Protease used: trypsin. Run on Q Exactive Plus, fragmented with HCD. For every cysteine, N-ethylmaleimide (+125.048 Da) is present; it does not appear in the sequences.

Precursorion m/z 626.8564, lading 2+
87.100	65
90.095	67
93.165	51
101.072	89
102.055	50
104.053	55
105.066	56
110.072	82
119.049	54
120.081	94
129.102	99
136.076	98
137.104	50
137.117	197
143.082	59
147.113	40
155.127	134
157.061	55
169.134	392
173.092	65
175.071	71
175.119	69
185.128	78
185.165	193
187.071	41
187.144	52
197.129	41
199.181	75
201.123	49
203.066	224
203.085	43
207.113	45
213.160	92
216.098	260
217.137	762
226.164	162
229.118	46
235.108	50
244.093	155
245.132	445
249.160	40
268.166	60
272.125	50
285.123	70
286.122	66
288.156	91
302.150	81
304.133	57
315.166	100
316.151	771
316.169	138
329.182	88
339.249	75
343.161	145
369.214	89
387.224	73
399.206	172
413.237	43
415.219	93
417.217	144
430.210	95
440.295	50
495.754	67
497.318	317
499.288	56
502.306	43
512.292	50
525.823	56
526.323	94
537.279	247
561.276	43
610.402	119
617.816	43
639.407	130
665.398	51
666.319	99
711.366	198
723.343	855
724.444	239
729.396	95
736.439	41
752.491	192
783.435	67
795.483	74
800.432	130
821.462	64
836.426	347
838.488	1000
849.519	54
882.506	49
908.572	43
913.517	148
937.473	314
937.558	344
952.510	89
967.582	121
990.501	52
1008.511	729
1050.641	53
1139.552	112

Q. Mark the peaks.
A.
ion	m/z
y1	155.127
y2	226.164
y3	339.249
y4	440.295
y5	497.318
y6	610.402
y7	724.444
y8	838.488
y9	937.558
y10	1050.641
y10++	525.823
b2	203.066
b3	316.151
b4	415.219
y1-H2O	137.117
y8-NH3	821.462
a2	175.071
a3	288.156
a4	387.224

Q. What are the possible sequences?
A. SDLVNNLGTIAK(+8)
Probability: 99%

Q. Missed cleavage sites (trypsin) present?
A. No, none.